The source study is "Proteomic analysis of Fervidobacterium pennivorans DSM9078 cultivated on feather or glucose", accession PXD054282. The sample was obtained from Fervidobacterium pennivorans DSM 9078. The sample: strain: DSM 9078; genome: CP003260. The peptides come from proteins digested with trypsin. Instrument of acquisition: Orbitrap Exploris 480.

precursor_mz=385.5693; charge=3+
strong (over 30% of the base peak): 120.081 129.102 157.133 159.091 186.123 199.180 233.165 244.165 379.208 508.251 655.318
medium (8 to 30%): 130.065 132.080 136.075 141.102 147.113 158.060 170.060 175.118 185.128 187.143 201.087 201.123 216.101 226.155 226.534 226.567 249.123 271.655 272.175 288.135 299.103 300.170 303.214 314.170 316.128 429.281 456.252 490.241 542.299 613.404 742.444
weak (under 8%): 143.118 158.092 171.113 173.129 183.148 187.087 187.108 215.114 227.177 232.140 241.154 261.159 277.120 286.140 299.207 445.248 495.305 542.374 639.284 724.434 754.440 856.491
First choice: LLWEALGKPK
Assignment confidence: high, 99%
Modifications: none
Theoretical neutral mass: 1153.6859 Da
Precursor error: +0.1 ppm
Intensity explained: 30%
Species: Fervidobacterium pennivorans
Precursor neutral mass: 1153.686 Da
Order not fixed by the main ion series: G7-K8
Fragment matches: 147.113: y1 | 244.165: y2 | 429.281: y4 | 542.374: y5 | 613.404: y6 | 742.444: y7 | 227.177: b2 | 542.299: b4 | 129.102: y1-18 | 226.155: y2-18 | 724.434: y7-18 | 456.252: y8-17(2+) | 199.180: a2 | 299.207: int. LGK | 314.170: int. EAL | 159.091: imm(W)